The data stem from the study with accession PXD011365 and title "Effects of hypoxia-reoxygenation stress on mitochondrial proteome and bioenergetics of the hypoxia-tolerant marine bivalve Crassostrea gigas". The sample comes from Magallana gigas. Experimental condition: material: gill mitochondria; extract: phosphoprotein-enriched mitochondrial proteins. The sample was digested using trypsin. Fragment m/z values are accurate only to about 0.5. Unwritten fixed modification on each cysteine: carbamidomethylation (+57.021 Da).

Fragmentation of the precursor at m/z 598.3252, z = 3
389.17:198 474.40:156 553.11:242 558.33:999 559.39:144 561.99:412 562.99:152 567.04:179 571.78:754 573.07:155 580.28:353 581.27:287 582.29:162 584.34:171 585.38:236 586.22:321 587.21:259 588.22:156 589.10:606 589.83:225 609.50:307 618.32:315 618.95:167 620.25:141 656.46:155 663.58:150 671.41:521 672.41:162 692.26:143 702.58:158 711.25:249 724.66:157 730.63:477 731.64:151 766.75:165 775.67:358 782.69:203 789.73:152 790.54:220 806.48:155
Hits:
1) KILQTPDYYLWQPK, probability 90%
Modifications: none
Molecular formula: C87H129N19O22
Intensity explained: 32%
Backbone bonds with an ion: 4 of 13
Residues whose order the peaks leave open: K1-T5, P6-Y9, W11-Q12, P13-K14
What each peak is: y4 = 558.33; y4 isotope = 559.39; b9++ = 561.99; b5 = 584.34; b10-H2O++ = 609.50; b10++ = 618.32; y5 = 671.41; y5 isotope = 672.41; b12++ = 775.67